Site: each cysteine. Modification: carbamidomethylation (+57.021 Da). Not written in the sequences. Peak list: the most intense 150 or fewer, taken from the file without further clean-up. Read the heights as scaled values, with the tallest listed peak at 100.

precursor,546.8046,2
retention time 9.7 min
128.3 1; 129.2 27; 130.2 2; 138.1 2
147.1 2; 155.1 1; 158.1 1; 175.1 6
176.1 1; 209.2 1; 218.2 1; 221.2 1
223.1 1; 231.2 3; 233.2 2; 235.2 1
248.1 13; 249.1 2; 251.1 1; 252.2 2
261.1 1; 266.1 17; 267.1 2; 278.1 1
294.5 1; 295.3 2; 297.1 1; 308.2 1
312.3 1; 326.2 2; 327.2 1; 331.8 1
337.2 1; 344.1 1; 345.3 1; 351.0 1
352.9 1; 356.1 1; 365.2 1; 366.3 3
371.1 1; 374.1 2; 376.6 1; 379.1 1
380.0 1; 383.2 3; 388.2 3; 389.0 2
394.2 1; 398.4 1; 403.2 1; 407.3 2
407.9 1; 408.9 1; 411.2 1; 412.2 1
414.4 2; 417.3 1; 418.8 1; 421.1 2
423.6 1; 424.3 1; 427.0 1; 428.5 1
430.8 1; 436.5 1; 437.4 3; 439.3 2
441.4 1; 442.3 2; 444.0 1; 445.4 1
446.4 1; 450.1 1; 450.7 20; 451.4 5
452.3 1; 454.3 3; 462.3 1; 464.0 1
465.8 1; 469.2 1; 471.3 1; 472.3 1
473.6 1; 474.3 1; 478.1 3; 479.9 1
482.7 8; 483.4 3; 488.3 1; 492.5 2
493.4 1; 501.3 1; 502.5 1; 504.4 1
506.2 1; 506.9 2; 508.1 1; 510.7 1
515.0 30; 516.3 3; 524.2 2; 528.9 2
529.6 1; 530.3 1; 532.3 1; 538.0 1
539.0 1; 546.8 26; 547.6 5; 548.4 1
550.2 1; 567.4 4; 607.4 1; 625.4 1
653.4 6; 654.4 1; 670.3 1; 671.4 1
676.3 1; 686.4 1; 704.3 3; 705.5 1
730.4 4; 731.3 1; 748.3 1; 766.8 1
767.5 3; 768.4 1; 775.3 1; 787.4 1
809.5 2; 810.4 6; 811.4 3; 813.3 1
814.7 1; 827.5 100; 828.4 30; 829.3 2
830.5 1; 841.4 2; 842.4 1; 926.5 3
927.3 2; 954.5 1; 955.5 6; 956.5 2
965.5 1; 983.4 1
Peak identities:
y1 175.1
y3 383.2
y4 454.3
y5 567.4
y6 730.4
y7 827.5
y8 955.5
b2 266.1
y7-17 810.4
b2-18 248.1
b8-18^2 450.7
y6+i 731.3
y7-17+i 811.4
y7+i 828.4
y8+i 956.5
Best hit: HKPYLAAHR
Confidence in the match: very strong, 99%
Modifications: none
Chemical formula: C50H77N17O11
Precursor mass error: -3.8 ppm
Organism: Homo sapiens
Residues the ladder does not order: A7-H8

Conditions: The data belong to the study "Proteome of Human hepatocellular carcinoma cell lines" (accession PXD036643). Material from Homo sapiens was analysed. Sample details: run type: fraction series; strain: HCCLM3; material: cultured cells; health: hepatocellular carcinoma; medium: DMEM with 10% fetal bovine serum; extract: whole-cell lysate tryptic peptides, high-pH reversed-phase fractionated; fraction: 4. Digestion of the proteins employed trypsin. Which instrument and fragmentation? Q Exactive HF and HCD. Low-resolution MS/MS; allow 0.5 m/z on fragment masses.